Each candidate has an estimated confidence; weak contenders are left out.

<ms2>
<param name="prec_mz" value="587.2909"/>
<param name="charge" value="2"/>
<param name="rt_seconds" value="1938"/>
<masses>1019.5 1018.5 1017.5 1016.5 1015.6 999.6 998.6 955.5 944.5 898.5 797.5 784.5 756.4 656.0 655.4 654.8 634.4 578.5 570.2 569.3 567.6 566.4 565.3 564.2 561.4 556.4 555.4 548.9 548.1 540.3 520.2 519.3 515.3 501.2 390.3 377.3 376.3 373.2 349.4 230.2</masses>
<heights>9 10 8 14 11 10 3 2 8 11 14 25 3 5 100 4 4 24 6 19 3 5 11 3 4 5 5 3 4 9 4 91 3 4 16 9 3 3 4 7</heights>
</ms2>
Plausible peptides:
* [TMT6plex]-FYDENTR: firm, 99%
Chemical formula: C49[13C]4H77N12[15N]O17; Calculated mass: 1172.5665 Da; Explained intensity: 68%; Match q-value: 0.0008; Protein match: Membrane-bound transcription factor site-1 protease (MBTPS1, Q14703); Protein positions: 737-743; Precursor neutral mass: 1172.567 Da
Fragment assignments: 390.3: y3, 519.3: y4, 634.4: y5, 797.5: y6, 377.3: b1, 540.3: b2, 655.4: b3, 784.5: b4, 898.5: b5, 999.6: b6, 373.2: y3-NH3, 501.2: y4-H2O, 349.4: a1, 756.4: a4, 578.5: parent-H2O(2+), 520.2: y4 isotope

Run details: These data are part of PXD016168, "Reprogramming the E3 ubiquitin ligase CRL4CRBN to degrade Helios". Sample organism: Homo sapiens. Experimental condition: run type: fraction series; strain: Jurkat; material: cells; health: T-cell acute lymphoblastic leukemia cell line; time: 4 hours; tmt channels: vehicle (DMSO) x3, ALV1 1 µM, ALV2 1 µM; fraction: 13. The peptides result from digestion with trypsin. Instrument = Orbitrap Fusion Lumos; fragmentation = CID. Fragment masses are of low resolution, good to about 0.5 m/z.